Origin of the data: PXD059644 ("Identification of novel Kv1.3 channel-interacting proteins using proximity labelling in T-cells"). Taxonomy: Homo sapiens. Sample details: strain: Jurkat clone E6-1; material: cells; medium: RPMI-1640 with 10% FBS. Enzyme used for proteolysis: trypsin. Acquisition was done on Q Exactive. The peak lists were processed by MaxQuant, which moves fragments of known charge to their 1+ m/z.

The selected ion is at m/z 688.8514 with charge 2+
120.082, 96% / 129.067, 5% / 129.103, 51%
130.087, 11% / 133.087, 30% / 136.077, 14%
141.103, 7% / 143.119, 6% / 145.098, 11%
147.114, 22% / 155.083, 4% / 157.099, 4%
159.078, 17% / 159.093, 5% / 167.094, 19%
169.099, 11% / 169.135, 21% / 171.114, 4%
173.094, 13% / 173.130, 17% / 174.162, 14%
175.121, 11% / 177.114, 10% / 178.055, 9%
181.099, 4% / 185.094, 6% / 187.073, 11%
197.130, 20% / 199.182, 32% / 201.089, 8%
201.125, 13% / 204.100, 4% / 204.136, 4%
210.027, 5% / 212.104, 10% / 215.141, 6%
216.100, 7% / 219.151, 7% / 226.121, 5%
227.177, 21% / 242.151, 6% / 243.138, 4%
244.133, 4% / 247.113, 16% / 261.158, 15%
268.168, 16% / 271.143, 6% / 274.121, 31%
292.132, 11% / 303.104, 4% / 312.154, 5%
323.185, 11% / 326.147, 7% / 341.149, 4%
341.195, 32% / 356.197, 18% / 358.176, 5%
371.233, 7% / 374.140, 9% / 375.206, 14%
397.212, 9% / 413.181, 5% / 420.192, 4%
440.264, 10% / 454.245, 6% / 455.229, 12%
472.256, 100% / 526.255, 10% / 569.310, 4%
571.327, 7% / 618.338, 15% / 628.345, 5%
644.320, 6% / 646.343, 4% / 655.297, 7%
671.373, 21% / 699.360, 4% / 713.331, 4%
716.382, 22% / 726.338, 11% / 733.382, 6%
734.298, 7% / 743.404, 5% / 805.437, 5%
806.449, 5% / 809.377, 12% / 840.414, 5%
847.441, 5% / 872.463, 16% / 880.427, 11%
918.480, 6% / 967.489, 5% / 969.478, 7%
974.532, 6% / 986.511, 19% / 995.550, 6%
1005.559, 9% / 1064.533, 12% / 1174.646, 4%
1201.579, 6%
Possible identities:
* GSFVNGVFEVH[+57.0215]K [fair]
Measured neutral mass: 1375.688 Da
Marked peaks: 120.082 = imm. F, 129.103 = y1-18, 130.087 = y1-17, 147.114 = y1, 271.143 = VNG internal, 274.121 = b3-18, 292.132 = b3, 323.185 = y2-18, 341.195 = y2, 440.264 = y3, 569.310 = y4, 699.360 = y5-17, 716.382 = y5, 872.463 = y7, 969.478 = y8-17, 986.511 = y8